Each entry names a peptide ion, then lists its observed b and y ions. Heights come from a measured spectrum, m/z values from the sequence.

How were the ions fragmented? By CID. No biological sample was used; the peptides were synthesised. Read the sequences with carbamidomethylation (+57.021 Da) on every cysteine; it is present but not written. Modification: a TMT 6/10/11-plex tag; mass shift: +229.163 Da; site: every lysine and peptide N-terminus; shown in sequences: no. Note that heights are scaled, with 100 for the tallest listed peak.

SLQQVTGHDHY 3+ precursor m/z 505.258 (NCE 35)
182.08 10 <y1>;
286.12 5 <y4++>;
314.63 5 <y5++>;
317.20 4 <b1>;
319.14 7 <y2>;
365.15 20 <y6++>;
414.69 16 <y7++>;
430.29 44 <b2>;
434.17 9 <y3>;
478.71 7 <y8++>;
540.80 5 <b8++>;
542.74 1 <y9++>;
558.34 47 <b3>;
571.23 10 <y4>;
598.32 11 <b9++>;
599.29 7 <y10++>;
628.25 39 <y5>;
666.85 47 <b10++>;
686.40 68 <b4>;
729.30 100 <y6>;
785.47 14 <b5>;
828.36 23 <y7>;
886.52 2 <b6>;
943.54 2 <b7>;
956.42 3 <y8>

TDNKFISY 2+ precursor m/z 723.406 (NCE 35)
331.22 5 <b1>;
446.24 47 <b2>;
459.28 18 <b4++>;
532.81 87 <b5++>;
560.29 18 <b3>;
589.35 100 <b6++>;
632.87 76 <b7++>;
886.52 16 <y5>;
917.55 2 <b4>;
1000.57 47 <y6>;
1064.61 3 <b5>;
1115.59 6 <y7>;
1177.70 1 <b6>

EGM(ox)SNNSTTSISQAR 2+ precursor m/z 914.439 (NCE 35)
359.21 86 <b1>;
374.21 21 <y3>;
416.23 36 <b2>;
461.25 79 <y4>;
532.77 7 <y10++>;
563.27 29 <b3>;
574.33 36 <y5>;
650.30 21 <b4>;
661.36 86 <y6>;
762.41 64 <y7>;
764.34 21 <b5>;
863.46 57 <y8>;
878.39 29 <b6>;
950.49 64 <y9>;
965.42 29 <b7>;
1064.53 43 <y10>;
1066.47 36 <b8>;
1167.51 43 <b9>;
1178.58 57 <y11>;
1254.55 43 <b10>;
1265.61 100 <y12>;
1367.63 71 <b11>;
1412.64 7 <y13>;
1454.66 21 <b12>;
1469.66 100 <y14>;
1582.72 14 <b13>;
1653.76 50 <b14>

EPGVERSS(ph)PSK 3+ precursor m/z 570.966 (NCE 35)
280.68 1 <y3++>;
359.21 17 <b1>;
376.28 13 <y1>;
449.25 13 <b6++>;
463.31 3 <y2>;
485.75 5 <y6++>;
492.77 8 <b7++>;
513.29 7 <b3>;
550.27 10 <y7++>;
560.36 100 <y3>;
576.27 7 <b8++>;
612.36 6 <b4>;
628.32 22 <y9++>;
668.31 2 <b10++>;
676.84 11 <y10++>;
741.40 7 <b5>;
814.39 1 <y5>

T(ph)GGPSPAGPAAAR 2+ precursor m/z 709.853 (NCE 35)
246.16 3 <y2>;
317.19 4 <y3>;
388.23 4 <y4>;
399.22 2 <y9++>;
411.18 34 <b1>;
447.74 1 <y10++>;
468.21 7 <b2>;
485.28 14 <y5>;
525.23 23 <b3>;
542.30 29 <y6>;
613.34 3 <y7>;
622.28 1 <b4>;
797.43 3 <y9>;
806.36 2 <b6>;
877.40 18 <b7>;
894.48 32 <y10>;
934.42 9 <b8>;
951.50 17 <y11>;
1008.52 100 <y12>;
1031.48 1 <b9>;
1102.51 5 <b10>;
1173.55 6 <b11>;
1244.59 7 <b12>

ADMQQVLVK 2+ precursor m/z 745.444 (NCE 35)
301.21 13 <b1>;
344.25 5 <y4++>;
376.28 86 <y1>;
416.23 100 <b2>;
475.34 58 <y2>;
547.27 25 <b3>;
588.43 73 <y3>;
675.33 32 <b4>;
687.50 34 <y4>;
803.39 52 <b5>;
815.56 26 <y5>;
902.46 61 <b6>;
943.61 24 <y6>;
1015.54 57 <b7>;
1074.65 77 <y7>;
1114.61 67 <b8>;
1189.68 18 <y8>

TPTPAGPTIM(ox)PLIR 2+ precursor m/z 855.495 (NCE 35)
288.20 1 <y2>;
331.22 66 <b1>;
478.78 1 <y8++>;
498.34 11 <y4>;
507.29 1 <y9++>;
529.32 31 <b3>;
591.34 31 <y11++>;
641.86 4 <y12++>;
645.38 6 <y5>;
690.39 15 <y13++>;
697.41 16 <b5>;
754.43 12 <b6>;
758.46 3 <y6>;
952.53 2 <b8>;
956.56 11 <y8>;
1013.58 16 <y9>;
1065.61 11 <b9>;
1084.62 2 <y10>;
1181.67 34 <y11>;
1212.65 16 <b10>;
1282.72 3 <y12>;
1379.77 100 <y13>;
1422.79 2 <b12>;
1535.87 9 <b13>

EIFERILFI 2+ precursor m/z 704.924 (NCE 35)
279.17 6 <y2>;
331.22 7 <y5++>;
359.21 19 <b1>;
392.25 1 <y3>;
452.76 27 <b5++>;
469.28 3 <y7++>;
472.30 12 <b2>;
505.34 4 <y4>;
509.30 11 <b6++>;
525.82 1 <y8++>;
565.84 45 <b7++>;
619.37 17 <b3>;
639.38 100 <b8++>;
661.44 27 <y5>;
748.41 19 <b4>;
790.48 5 <y6>;
904.51 3 <b5>;
937.55 20 <y7>;
1017.59 2 <b6>;
1050.63 25 <y8>;
1130.68 6 <b7>;
1277.75 2 <b8>

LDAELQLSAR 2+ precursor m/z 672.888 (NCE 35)
246.16 2 <y2>;
333.19 3 <y3>;
343.25 17 <b1>;
344.21 3 <y6++>;
446.27 7 <y4>;
458.28 89 <b2>;
501.76 2 <y9++>;
529.32 11 <b3>;
574.33 8 <y5>;
658.36 64 <b4>;
687.41 38 <y6>;
771.45 20 <b5>;
816.46 11 <y7>;
887.49 100 <y8>;
899.50 40 <b6>;
1002.52 44 <y9>;
1012.59 17 <b7>;
1099.62 8 <b8>;
1170.66 8 <b9>

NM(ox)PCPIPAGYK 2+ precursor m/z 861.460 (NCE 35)
344.21 16 <b1>;
376.28 9 <y1>;
491.25 13 <b2>;
539.34 4 <y2>;
596.36 14 <y3>;
616.34 2 <y9++>;
667.40 4 <y4>;
689.86 2 <y10++>;
748.33 8 <b4>;
764.45 100 <y5>;
845.38 1 <b5>;
877.53 3 <y6>;
958.47 31 <b6>;
974.59 25 <y7>;
1126.56 6 <b8>;
1134.62 3 <y8>;
1183.58 2 <b9>;
1231.67 49 <y9>;
1346.64 5 <b10>;
1378.71 2 <y10>

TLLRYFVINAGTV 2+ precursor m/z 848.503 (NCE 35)
331.22 2 <b1>;
444.30 4 <b2>;
461.24 2 <y5>;
512.31 5 <b6++>;
557.39 5 <b3>;
561.85 12 <b7++>;
574.32 2 <y6>;
618.39 21 <b8++>;
626.86 4 <y11++>;
675.41 66 <b9++>;
710.93 59 <b10++>;
713.49 5 <b4>;
739.44 76 <b11++>;
789.96 100 <b12++>;
820.46 2 <y8>;
876.55 3 <b5>;
1023.62 8 <b6>;
1122.69 22 <b7>;
1139.62 5 <y10>;
1235.77 28 <b8>;
1252.70 4 <y11>;
1349.81 8 <b9>;
1365.79 4 <y12>;
1420.85 5 <b10>;
1477.87 5 <b11>